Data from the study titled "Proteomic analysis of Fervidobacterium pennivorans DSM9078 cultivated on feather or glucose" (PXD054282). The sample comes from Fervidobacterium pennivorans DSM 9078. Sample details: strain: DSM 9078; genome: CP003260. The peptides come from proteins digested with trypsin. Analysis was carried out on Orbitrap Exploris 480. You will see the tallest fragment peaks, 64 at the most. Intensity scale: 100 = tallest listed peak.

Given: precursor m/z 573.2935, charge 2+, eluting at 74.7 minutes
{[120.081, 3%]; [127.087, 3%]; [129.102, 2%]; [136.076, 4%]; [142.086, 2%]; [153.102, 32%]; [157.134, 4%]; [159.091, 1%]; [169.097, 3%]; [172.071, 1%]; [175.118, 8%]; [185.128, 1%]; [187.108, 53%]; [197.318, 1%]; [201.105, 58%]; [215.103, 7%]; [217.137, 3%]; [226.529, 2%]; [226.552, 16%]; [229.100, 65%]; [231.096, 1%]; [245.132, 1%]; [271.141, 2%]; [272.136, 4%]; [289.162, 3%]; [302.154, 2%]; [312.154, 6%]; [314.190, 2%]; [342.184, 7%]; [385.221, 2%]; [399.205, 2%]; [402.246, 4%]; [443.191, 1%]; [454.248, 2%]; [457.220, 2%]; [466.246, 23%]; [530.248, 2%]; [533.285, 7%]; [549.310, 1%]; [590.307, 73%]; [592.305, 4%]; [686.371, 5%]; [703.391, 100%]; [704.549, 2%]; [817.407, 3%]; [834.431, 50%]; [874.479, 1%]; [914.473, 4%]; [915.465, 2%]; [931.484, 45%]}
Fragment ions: 175.118 -> y1+, 289.162 -> y2+, 402.246 -> y3+, 533.285 -> y4+, 590.307 -> y5+, 703.391 -> y6+, 834.431 -> y7+, 931.484 -> y8+, 466.246 -> y8++, 215.103 -> b2+, 312.154 -> b3+, 443.191 -> b4+, 272.136 -> y2-NH3+, 385.221 -> y3-NH3+, 686.371 -> y6-NH3+, 817.407 -> y7-NH3+, 187.108 -> a2+, 201.105 -> PM-CO internal, 217.137 -> MI-CO internal, 229.100 -> PM internal, 245.132 -> MI internal, 302.154 -> MIG internal, 342.184 -> PMI internal, 399.205 -> PMIG internal, 530.248 -> PMIGM internal
Shortlist:
1. DVPMIGMINR (0.99)
Calculated monoisotopic mass: 1144.5733 Da | Mass error: -0.7 ppm | Cleavages seen: 8 of 9 | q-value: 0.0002 | Protein: Glycogen synthase (glgA, H9UAQ9) | Location: 297-306 | Neutral mass: 1144.572 Da | Residues the ladder does not order: D1-V2